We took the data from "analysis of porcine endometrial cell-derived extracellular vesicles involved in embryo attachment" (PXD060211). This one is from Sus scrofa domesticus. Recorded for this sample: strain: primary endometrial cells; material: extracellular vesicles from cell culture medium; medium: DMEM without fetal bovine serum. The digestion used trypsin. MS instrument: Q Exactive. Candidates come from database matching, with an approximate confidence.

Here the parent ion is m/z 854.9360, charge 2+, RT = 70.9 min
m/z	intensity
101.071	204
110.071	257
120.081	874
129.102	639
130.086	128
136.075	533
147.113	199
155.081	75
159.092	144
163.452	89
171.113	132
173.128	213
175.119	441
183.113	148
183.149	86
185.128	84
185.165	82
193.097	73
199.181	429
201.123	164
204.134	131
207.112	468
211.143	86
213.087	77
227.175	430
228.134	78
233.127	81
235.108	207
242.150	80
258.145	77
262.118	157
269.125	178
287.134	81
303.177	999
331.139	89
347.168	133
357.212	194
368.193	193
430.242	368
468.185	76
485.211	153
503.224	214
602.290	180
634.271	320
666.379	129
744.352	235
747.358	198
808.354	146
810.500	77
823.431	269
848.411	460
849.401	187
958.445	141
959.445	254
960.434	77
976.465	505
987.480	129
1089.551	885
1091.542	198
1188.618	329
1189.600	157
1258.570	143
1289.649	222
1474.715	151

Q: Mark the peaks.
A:
175.119,y1 +R
303.177,y2 +Q
634.271,y5 +SED
747.358,y6 +L
848.411,y7 +T
976.465,y8 +Q
1089.551,y9 +L
1188.618,y10 +V
1289.649,y11 +T
235.108,b2 +SF
958.445,y8-H2O
959.445,y8-NH3
331.139,b4-H2O
503.224,b6-H2O
602.290,b7-H2O
207.112,a2
173.128,int. TV-CO
183.113,int. TV-H2O
201.123,int. TV
242.150,int. LQ
262.118,int. FGG
287.134,int. GGAT
101.071,Imm-Q
120.081,Imm-F

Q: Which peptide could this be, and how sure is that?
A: SFGGATVLQTLSEDQR (almost certain)